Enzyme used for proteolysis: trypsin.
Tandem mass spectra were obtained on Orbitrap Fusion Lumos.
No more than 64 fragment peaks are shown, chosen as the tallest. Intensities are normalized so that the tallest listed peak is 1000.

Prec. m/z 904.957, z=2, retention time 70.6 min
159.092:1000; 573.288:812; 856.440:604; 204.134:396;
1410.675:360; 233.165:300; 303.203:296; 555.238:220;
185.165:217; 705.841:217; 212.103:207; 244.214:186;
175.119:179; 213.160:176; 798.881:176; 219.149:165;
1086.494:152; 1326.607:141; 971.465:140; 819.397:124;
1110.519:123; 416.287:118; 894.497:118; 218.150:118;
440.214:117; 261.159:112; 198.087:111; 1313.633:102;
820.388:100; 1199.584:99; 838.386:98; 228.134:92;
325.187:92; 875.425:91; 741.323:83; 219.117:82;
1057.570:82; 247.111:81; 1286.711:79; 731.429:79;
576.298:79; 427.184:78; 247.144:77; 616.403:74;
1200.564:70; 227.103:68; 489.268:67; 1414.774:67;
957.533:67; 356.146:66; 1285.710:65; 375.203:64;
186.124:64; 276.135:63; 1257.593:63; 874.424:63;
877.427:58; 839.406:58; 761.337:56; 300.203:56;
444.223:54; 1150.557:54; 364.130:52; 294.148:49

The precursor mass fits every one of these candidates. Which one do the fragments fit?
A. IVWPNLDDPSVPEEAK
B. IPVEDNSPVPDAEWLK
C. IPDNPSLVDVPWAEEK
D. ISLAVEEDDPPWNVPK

A, IVWPNLDDPSVPEEAK.

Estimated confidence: 0.99
Assignments: 218.150 y2 | 573.288 y5 | 856.440 y8 | 971.465 y9 | 1086.494 y10 | 1199.584 y11 | 1313.633 y12 | 1410.675 y13 | 705.841 y13^2 | 798.881 y14^2 | 213.160 b2 | 185.165 a2 | 212.103 int(PN) | 227.103 int(PE) | 228.134 int(NL) | 325.187 int(PNL) | 356.146 int(PEE) | 427.184 int(PEEA) | 440.214 int(PNLD) | 555.238 int(PNLDD) | 159.092 imm W